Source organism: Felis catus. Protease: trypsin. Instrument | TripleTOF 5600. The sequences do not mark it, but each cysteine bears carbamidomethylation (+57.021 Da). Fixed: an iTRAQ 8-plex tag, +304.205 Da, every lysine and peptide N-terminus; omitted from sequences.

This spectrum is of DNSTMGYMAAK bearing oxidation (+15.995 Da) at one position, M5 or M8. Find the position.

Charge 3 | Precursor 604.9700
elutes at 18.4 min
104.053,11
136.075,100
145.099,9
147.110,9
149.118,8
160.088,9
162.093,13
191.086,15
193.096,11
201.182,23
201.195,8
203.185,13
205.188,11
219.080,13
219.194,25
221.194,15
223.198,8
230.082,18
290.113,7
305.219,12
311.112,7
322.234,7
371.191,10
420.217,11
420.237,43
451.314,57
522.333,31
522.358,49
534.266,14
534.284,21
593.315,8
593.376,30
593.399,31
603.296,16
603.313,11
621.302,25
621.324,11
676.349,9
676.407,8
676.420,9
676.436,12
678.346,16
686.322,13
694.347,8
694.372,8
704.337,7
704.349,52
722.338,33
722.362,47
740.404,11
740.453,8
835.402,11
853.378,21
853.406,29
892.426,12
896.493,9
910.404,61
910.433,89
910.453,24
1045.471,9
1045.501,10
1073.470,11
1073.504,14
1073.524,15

site: M8 | peptide: DNSTMGYM[+15.9949]AAK. What is seen for b5+ at 853.406, b6+ at 910.433 and b7+ at 1073.504 fits M8 and does not fit M5.

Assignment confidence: 99%
Annotation:
104.053 immonium M
136.075 immonium Y
191.086 int M[+15.9949]A-CO
219.080 int M[+15.9949]A
420.237 b1+
451.314 y1+
522.358 y2+
534.284 b2+
593.315 a3+
593.399 y3+
603.296 b3-H2O+
621.324 b3+
676.436 y4-CH4SO+
694.372 a4+
704.349 b4-H2O+
722.362 b4+
835.402 b5-H2O+
853.406 b5+
892.426 b6-H2O+
910.433 b6+
1045.501 a7+
1073.504 b7+